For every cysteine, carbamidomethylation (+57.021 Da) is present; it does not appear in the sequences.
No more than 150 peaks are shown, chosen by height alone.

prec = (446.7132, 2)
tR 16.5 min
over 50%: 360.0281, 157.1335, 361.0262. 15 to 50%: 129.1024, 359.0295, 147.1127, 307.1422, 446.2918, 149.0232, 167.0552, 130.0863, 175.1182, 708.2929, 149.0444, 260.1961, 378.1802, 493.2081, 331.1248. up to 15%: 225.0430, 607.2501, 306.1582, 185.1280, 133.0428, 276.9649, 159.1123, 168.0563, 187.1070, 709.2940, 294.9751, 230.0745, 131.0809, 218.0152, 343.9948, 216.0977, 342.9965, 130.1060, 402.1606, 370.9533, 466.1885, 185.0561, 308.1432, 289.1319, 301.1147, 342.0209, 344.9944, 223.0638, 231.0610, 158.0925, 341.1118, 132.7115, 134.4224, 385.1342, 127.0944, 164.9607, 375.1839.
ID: ALTNDACK [99%]
Formula: C35H61N11O14S | Calculated mass: 891.4120 Da | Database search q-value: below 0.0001 | Source protein: Peptidase (PMI3613, B4EX12) | Residues: 47-54 | Organism: Proteus mirabilis
Fragment matches: 147.1127 y1 | 307.1422 y2 | 378.1802 y3 | 493.2081 y4 | 607.2501 y5 | 708.2929 y6 | 185.1280 b2 | 129.1024 y1-H2O | 130.0863 y1-NH3 | 289.1319 y2-H2O | 157.1335 a2 | 301.1147 internal NDA | 331.1248 internal TND | 402.1606 internal TNDA | 133.0428 immonium C(cam) | 130.1060 y1-H2O 13C | 308.1432 y2 13C | 709.2940 y6 13C

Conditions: Organisms in this study: Candida albicans and Proteus mirabilis HI4320. Experimental condition: strain: HI4320; medium: KBM cell culture medium; treatment: none (unconditioned medium); time: 5 h. Proteins were subjected to digestion with trypsin. Run on Q Exactive HF.